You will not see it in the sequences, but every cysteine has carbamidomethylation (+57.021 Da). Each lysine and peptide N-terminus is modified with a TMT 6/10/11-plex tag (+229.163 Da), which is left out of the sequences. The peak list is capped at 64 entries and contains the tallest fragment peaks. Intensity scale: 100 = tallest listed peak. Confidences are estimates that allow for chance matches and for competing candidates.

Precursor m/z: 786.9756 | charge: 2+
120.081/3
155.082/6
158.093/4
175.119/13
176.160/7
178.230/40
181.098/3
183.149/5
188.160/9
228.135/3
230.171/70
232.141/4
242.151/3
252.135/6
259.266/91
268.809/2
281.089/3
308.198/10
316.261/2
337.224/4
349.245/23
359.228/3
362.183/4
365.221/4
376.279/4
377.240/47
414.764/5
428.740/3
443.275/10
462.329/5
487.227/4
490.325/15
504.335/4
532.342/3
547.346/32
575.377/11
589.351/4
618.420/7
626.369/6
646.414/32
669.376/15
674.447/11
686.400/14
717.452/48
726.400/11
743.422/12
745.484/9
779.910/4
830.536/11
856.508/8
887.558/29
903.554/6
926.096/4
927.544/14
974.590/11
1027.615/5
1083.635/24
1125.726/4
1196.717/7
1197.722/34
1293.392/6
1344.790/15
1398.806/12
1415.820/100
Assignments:
y1+ +R: 175.119
y2+ +G: 232.141
y5+ +PIF: 589.351
y6+ +P: 686.400
y7+ +G: 743.422
y8+ +I: 856.508
y9+ +A: 927.544
y11+ +GV: 1083.635
y12+ +L: 1196.717
b1+ +F: 377.240
b2+ +L: 490.325
b3+ +G: 547.346
b4+ +V: 646.414
b5+ +A: 717.452
b6+ +I: 830.536
b7+ +G: 887.558
y1-NH3+: 158.093
y3-NH3+: 362.183
y6-NH3+: 669.376
y7-NH3+: 726.400
a1+: 349.245
a2+: 462.329
a4+: 618.420
internal GP: 155.082
internal GVA: 228.135
internal AIG: 242.151
internal GPP: 252.135
internal PPI: 308.198
internal IGPP: 365.221
immonium F: 120.081
intact tag: 230.171
Putative peptide: FLGVAIGPPIFGR
Reliability: almost certain
Chemical formula: C74[13C]4H122N17[15N]O16
Precursor error: -1.5 ppm
Intensity explained: 52%
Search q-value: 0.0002
Protein's organism: Bacillus subtilis
Residues whose order the peaks leave open: P9-F11

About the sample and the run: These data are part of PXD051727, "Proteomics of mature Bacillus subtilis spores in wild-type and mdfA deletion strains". The sample under study is from Bacillus subtilis PY79. The sample: strain: PY79; material: mature spores; extract: high pH reversed-phase peptide fraction; fraction: 8. The peptides come from proteins digested with trypsin. Instrument of acquisition: Orbitrap Fusion.